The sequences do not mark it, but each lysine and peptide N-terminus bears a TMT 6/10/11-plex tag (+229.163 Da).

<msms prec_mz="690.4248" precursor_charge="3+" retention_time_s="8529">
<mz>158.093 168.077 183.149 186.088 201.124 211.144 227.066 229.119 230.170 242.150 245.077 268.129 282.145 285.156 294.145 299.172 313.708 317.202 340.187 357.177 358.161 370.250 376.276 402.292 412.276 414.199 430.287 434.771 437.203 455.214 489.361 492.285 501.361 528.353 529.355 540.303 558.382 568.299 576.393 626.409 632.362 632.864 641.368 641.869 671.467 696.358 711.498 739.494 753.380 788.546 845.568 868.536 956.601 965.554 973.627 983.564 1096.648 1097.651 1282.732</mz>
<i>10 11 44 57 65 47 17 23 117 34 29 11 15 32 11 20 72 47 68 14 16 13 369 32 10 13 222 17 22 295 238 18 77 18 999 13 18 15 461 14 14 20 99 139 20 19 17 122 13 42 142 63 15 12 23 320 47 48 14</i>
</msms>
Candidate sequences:
- SLVPLEDLQGVLSLK (confidence 99%)
Mods: only the fixed ones
Elemental formula: C89[13C]8H167N19[15N]2O27
Explained intensity: 89%
Cleavages seen: 13 of 14
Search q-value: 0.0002
Organism: Drosophila melanogaster
Neutral mass: 2068.253 Da
Peak identities: internal QG-CO (158.09), internal PL-CO (183.15), internal QG (186.09), internal LS (201.12), internal PL (211.14), internal ED-H2O (227.07), internal DL (229.12), tag ion (230.17), internal LQ (242.15), internal ED (245.08), internal QGV (285.16), internal LQG (299.17), b1 (317.20), internal PLE (340.19), internal DLQ (357.18), internal LED (358.16), y1 (376.28), a2 (402.29), b2-H2O (412.28), internal DLQG (414.20), b2 (430.29), internal PLED (455.21), y2 (489.36), a3 (501.36), b3 (529.36), y3-H2O (558.38), internal PLEDL (568.30), y3 (576.39), b4 (626.41), y4-H2O (671.47), internal PLEDLQ (696.36), a5 (711.50), b5 (739.49), y5 (788.55), y6 (845.57), b6 (868.54), y7-NH3 (956.60), b7-H2O (965.55), y7 (973.63), b7 (983.56), b8 (1096.65), b8 iso1 (1097.65)

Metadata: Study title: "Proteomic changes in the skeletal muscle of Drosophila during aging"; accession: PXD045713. Taxonomy: Drosophila melanogaster. Experimental condition: run type: fraction series; strain: w1118; material: thorax (skeletal muscle), male; mixed conditions: age 1 week and 8 weeks; fraction: 8. enzyme=trypsin. Spectra from Orbitrap Fusion, fragmentation method HCD.